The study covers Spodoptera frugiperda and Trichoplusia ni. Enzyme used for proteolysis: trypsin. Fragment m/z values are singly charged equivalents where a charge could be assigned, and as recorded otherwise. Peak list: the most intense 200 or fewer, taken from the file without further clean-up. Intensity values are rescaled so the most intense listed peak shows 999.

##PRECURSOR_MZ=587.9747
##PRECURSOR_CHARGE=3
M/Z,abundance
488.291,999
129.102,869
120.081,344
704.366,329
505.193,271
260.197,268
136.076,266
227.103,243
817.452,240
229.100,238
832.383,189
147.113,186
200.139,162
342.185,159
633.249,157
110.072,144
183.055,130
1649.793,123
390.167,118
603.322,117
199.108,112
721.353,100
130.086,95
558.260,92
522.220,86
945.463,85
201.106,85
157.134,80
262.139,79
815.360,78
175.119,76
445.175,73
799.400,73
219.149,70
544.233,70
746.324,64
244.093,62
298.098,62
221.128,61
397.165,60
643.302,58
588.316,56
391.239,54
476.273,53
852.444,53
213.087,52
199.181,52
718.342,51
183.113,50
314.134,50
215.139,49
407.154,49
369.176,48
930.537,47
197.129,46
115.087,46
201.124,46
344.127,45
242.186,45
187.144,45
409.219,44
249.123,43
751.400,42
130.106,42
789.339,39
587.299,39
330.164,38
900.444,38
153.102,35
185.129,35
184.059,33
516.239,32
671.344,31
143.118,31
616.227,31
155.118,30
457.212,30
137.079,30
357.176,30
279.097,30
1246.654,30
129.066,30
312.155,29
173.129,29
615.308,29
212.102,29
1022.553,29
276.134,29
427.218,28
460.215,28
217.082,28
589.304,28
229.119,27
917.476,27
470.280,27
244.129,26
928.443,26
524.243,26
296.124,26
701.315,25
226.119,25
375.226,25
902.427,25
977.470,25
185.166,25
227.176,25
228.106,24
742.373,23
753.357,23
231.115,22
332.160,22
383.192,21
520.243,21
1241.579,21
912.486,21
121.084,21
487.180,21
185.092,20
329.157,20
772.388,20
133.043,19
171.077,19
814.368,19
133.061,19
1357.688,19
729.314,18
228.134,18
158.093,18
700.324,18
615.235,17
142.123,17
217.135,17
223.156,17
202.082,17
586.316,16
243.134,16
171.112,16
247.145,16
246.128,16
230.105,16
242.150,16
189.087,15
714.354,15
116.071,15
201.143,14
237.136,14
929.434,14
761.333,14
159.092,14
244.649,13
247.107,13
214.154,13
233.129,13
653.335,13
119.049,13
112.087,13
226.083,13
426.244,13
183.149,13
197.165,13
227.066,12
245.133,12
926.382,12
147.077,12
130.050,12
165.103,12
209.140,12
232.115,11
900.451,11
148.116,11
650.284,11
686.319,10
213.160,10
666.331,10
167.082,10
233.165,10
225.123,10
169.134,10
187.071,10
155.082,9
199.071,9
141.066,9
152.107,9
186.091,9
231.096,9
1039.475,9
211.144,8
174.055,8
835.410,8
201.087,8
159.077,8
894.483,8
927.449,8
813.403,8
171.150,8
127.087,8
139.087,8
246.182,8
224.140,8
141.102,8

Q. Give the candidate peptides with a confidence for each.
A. {"AKPEYDQLLTDPMLK": "99%"}

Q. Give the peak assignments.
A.
m/z 129.10: y_1-H2O
m/z 130.09: y_1-NH3
m/z 130.11: y_1-H2O 13C
m/z 136.08: imm Y
m/z 137.08: imm Y 13C
m/z 147.11: y_1
m/z 148.12: y_1 13C
m/z 183.11: b_2-NH3
m/z 200.14: b_2
m/z 242.19: y_2-H2O
m/z 244.65: y_4²⁺
m/z 260.20: y_2
m/z 296.12: int(TDP-H2O)
m/z 312.16: int(LTD-H2O)
m/z 314.13: int(TDP)
m/z 330.16: int(LTD)
m/z 342.19: int(PML)
m/z 344.13: int(DPM)
m/z 357.18: int(DQL)
m/z 390.17: int(PEY)
m/z 391.24: y_3
m/z 407.15: int(YDQ)
m/z 427.22: int(LTDP)
m/z 445.18: int(TDPM)
m/z 457.21: int(DPML)
m/z 470.28: y_4-H2O
m/z 488.29: y_4
m/z 505.19: int(PEYD)
m/z 520.24: int(YDQL)
m/z 603.32: y_5
m/z 633.25: int(PEYDQ)
m/z 686.32: b_6-H2O
m/z 704.37: y_6
m/z 799.40: b_14-H2O²⁺
m/z 814.37: b_7-H2O
m/z 815.36: b_7-NH3
m/z 817.45: y_7
m/z 832.38: b_7
m/z 917.48: a_8
m/z 927.45: b_8-H2O
m/z 928.44: b_8-NH3
m/z 930.54: y_8
m/z 945.46: b_8

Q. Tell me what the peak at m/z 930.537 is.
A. That peak, m/z 930.537, is y_8: the last 8 residues (LLTDPMLK), charge 1+.

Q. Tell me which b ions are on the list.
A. b2, b7 and b8.